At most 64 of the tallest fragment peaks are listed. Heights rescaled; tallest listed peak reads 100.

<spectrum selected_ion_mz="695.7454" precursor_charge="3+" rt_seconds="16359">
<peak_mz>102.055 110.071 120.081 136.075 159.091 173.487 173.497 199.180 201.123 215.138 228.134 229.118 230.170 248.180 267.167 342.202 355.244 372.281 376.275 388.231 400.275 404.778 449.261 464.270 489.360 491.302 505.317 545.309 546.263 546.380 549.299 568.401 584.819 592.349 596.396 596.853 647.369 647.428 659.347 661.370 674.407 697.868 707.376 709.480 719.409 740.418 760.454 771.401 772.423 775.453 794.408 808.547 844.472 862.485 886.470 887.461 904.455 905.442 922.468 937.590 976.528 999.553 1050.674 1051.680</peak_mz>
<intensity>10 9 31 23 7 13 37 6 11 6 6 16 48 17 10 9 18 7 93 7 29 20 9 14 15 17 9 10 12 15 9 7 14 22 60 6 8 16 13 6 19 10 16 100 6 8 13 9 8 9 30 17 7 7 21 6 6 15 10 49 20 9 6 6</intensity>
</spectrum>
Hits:
* [TMT6plex]-GLPVLVELLQSDTDK[TMT6plex] (99%)
Chemical formula: C88[13C]8H163N19[15N]2O29; Monoisotopic mass: 2084.2135 Da; Precursor mass error: +0.4 ppm; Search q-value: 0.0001; Measured neutral mass: 2084.214 Da; Order not shown by the fragments: G1-L2, P3-V4
Ions assigned: 102.055 [immonium E] | 201.123 [int. VE-CO] | 229.118 [int. VE] | 230.170 [whole tag] | 342.202 [int. LVE] | 372.281 [a2] | 376.275 [y1] | 400.275 [b2] | 491.302 [y2] | 568.401 [a4] | 592.349 [y3] | 596.396 [b4] | 707.376 [y4] | 709.480 [b5] | 794.408 [y5] | 808.547 [b6] | 904.455 [y6-H2O] | 905.442 [y6-NH3] | 922.468 [y6] | 937.590 [b7] | 1050.674 [b8] | 1051.680 [b8 13C]
Probable second peptide in the scan: [TMT6plex]-FSPLTSNLINLLAENGR/3 at m/z 696.73, with 464.270 [b2] | 546.263 [y5] | 659.347 [y6] | 674.407 [b4] | 775.453 [b5] | 862.485 [b6] | 886.470 [y8] | 976.528 [b7] | 999.553 [y9]

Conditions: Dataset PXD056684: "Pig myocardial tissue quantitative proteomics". Taxon: Sus scrofa domesticus. Recorded for this sample: strain: Large White; material: myocardial tissue. Digestion of the proteins employed trypsin. Note that the data were acquired on Orbitrap Fusion with HCD fragmentation.